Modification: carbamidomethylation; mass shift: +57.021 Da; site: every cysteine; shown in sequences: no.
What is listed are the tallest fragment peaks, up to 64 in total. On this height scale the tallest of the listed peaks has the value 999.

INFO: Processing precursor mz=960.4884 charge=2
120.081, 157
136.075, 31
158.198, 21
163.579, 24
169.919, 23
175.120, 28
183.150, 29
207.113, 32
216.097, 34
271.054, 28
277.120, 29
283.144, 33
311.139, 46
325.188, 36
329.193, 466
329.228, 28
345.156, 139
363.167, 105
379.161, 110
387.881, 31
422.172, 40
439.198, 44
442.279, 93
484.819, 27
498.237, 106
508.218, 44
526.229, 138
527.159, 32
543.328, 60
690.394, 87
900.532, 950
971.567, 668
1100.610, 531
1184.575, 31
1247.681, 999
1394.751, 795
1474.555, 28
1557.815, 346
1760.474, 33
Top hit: FSQYFFEAPIFTIPGR
P(correct): 0.99
Competing matches: none
Precursor neutral mass: 1918.962 Da
Labelled peaks:
imm. F: 120.08
imm. Y: 136.08
y1: 175.12
a2: 207.11
internal SQ: 216.10
internal FE: 277.12
internal YF-CO: 283.14
internal YF: 311.14
y3: 329.19
b3-H2O: 345.16
b3: 363.17
internal SQY: 379.16
internal QYF: 439.20
y4: 442.28
a4: 498.24
b4-H2O: 508.22
b4: 526.23
y5: 543.33
y6: 690.39
y8: 900.53
y9: 971.57
y10: 1100.61
y11: 1247.68
y12: 1394.75
y13: 1557.82

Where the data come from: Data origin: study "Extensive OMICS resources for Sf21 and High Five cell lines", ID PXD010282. Species in the dataset: Spodoptera frugiperda and Trichoplusia ni. The sample: strain: High Five; material: cells; extract: tryptic peptides, high pH reversed-phase prefractionated; method: MaxQuant Andromeda peak list, HCD FTMS. Digestion enzyme: trypsin. Processing: isotope clusters collapsed and converted to charge 1; other peaks left as measured.